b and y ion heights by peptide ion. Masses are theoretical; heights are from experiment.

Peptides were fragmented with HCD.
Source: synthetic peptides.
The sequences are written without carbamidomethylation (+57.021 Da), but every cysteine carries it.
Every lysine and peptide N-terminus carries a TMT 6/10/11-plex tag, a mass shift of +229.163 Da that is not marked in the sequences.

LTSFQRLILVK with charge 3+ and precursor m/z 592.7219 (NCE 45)
343.254,41 <b1>
376.276,100 <y1>
444.302,32 <b2>
475.344,74 <y2>
481.785,31 <b6++>
485.852,3 <y6++>
531.334,83 <b3>
538.327,9 <b7++>
588.428,74 <y3>
594.869,13 <b8++>
651.411,14 <b9++>
666.932,6 <y9++>
678.402,51 <b4>
700.945,5 <b10++>
701.512,32 <y4>
717.456,8 <y10++>
806.461,33 <b5>
814.596,20 <y5>

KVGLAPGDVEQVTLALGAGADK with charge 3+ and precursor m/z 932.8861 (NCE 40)
294.218,1 <b1++>
343.752,2 <b2++>
372.263,5 <b3++>
376.276,51 <y1>
428.805,14 <b4++>
464.323,29 <b5++>
491.303,13 <y2>
512.850,2 <b6++>
541.360,4 <b7++>
562.340,8 <y3>
587.428,14 <b1>
598.874,100 <b8++>
619.361,25 <y4>
648.408,25 <b9++>
686.497,7 <b2>
690.398,14 <y5>
712.929,51 <b10++>
743.518,9 <b3>
747.420,47 <y6>
776.959,56 <b11++>
826.493,12 <b12++>
856.602,25 <b4>
860.504,26 <y7>
877.017,6 <b13++>
927.639,46 <b5>
931.541,20 <y8>
933.559,1 <b14++>
1044.625,7 <y9>
1081.713,2 <b7>
1145.673,9 <y10>
1196.740,17 <b8>
1244.741,2 <y11>
1295.809,5 <b9>
1424.851,9 <b10>
1552.910,3 <b11>

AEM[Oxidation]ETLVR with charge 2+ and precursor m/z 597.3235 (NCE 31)
175.119,100 <y1>
274.187,27 <y2>
301.207,14 <b1>
430.250,29 <b2>
488.319,45 <y4>
617.362,7 <y5>
706.328,24 <b4>
764.397,6 <y6>
807.376,27 <b5>
893.440,8 <y7>
920.460,44 <b6>
1019.528,31 <b7>

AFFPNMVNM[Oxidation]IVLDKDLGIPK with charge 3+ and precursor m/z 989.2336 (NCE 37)
301.207,27 <b1>
376.276,13 <y1>
448.276,43 <b2>
473.328,100 <y2>
586.413,3 <y3>
595.344,48 <b3>
614.905,34 <y7++>
643.434,11 <y4>
672.419,3 <y8++>
728.961,7 <y9++>
756.518,16 <y5>
778.495,5 <y10++>
806.440,14 <b5>
835.037,3 <y11++>
871.545,8 <y6>
937.480,9 <b6>
1036.549,8 <b7>
1105.591,2 <b15++>
1150.592,4 <b8>
1190.644,2 <b17++>
1228.803,4 <y7>
1343.830,2 <y8>
1456.914,3 <y9>

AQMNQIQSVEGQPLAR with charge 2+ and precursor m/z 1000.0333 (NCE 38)
175.119,53 <y1>
246.156,10 <y2>
301.207,78 <b1>
359.240,3 <y3>
429.266,100 <b2>
456.293,51 <y4>
560.306,33 <b3>
584.352,6 <y5>
641.373,75 <y6>
674.349,45 <b4>
770.416,17 <y7>
802.408,66 <b5>
869.484,9 <y8>
915.492,34 <b6>
956.516,22 <y9>
1043.551,20 <b7>
1084.575,26 <y10>
1130.583,10 <b8>
1197.659,14 <y11>
1229.651,5 <b9>
1325.717,8 <y12>
1358.694,4 <b10>
1415.715,3 <b11>
1439.760,9 <y13>
1543.774,4 <b12>
1570.801,6 <y14>
1698.859,3 <y15>

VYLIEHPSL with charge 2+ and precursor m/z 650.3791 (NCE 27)
110.071,18 <imm(H)>
219.134,5 <y2>
316.187,100 <y3>
329.239,4 <b1>
453.246,8 <y4>
492.302,4 <b2>
492.789,50 <b6++>
541.316,11 <b7++>
582.288,3 <y5>
584.832,24 <b8++>
605.386,8 <b3>
695.372,2 <y6>
718.470,11 <b4>
847.513,61 <b5>
971.520,2 <y8>
984.572,65 <b6>

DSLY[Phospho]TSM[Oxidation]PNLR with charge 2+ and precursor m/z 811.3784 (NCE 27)
175.119,38 <y1>
288.203,14 <y2>
345.197,100 <b1>
432.229,21 <b2>
499.299,80 <y4>
545.313,16 <b3>
646.334,8 <y5>
733.366,5 <y6>
788.343,19 <b4>
834.414,13 <y7>
889.391,9 <b5>
976.423,7 <b6>
1077.443,10 <y8>
1123.458,37 <b7>
1190.528,9 <y9>
1277.560,38 <y10>
1447.638,8 <b10>

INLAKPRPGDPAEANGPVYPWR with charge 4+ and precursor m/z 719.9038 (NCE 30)
175.119,12 <y1>
343.254,8 <b1>
409.221,8 <y6++>
437.732,4 <y7++>
458.251,8 <y3>
499.842,4 <b5++>
507.649,71 <b10+++>
606.693,17 <b13+++>
621.314,12 <y4>
630.372,17 <b14+++>
668.386,17 <b15+++>
687.393,21 <b16+++>
719.744,100 <b17+++>
760.969,12 <b10++>
817.436,12 <y6>
874.457,12 <y7>
901.499,4 <b21+++>
909.536,8 <b13++>
988.500,8 <y8>
1002.076,12 <b15++>
1030.586,8 <b16++>
1356.670,17 <y12>

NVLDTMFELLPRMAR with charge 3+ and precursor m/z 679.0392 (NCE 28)
175.119,39 <y1>
315.679,11 <y5++>
344.213,19 <b1>
372.221,6 <y6++>
377.197,4 <y3>
428.763,56 <y7++>
443.282,16 <b2>
493.284,3 <y8++>
556.366,11 <b3>
566.818,7 <y9++>
630.350,22 <y5>
632.339,4 <y10++>
671.393,70 <b4>
682.862,100 <y11++>
740.376,14 <y12++>
743.435,8 <y6>
772.440,38 <b5>
796.918,22 <y13++>
846.452,25 <y14++>
856.519,8 <y7>
895.481,7 <b13++>
903.481,63 <b6>
930.999,38 <b14++>
985.561,5 <y8>
1050.549,11 <b7>
1179.592,38 <b8>
1292.676,10 <b9>
1405.760,3 <b10>